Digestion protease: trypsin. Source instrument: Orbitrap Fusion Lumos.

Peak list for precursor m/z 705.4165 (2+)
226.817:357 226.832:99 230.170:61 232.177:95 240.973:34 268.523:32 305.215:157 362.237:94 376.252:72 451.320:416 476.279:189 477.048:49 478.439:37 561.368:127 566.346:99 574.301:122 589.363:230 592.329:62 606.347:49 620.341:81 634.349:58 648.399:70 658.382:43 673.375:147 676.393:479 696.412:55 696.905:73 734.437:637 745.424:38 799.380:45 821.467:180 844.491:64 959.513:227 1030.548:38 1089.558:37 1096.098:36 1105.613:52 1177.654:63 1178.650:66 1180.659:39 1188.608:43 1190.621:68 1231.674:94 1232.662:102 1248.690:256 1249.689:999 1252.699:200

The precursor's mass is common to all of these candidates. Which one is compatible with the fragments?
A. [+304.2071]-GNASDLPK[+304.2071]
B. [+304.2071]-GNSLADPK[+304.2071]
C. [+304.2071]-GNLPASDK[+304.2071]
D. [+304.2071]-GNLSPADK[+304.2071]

Answer: D
Number of matched b and y ions: 5 for A, 6 for B, 8 for C and 10 for D.

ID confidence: 0.99
Assigned peaks:
y4	734.44
b4	676.39
y1	451.32
b3	589.36
b7	959.51
b2	476.28
y5	821.47
whole tag	305.22
a3	561.37
y2	566.35
b1	362.24
parent-NH3(2+)	696.91
a4	648.40
b6	844.49
parent-H2O(2+)	696.41
b4-H2O	658.38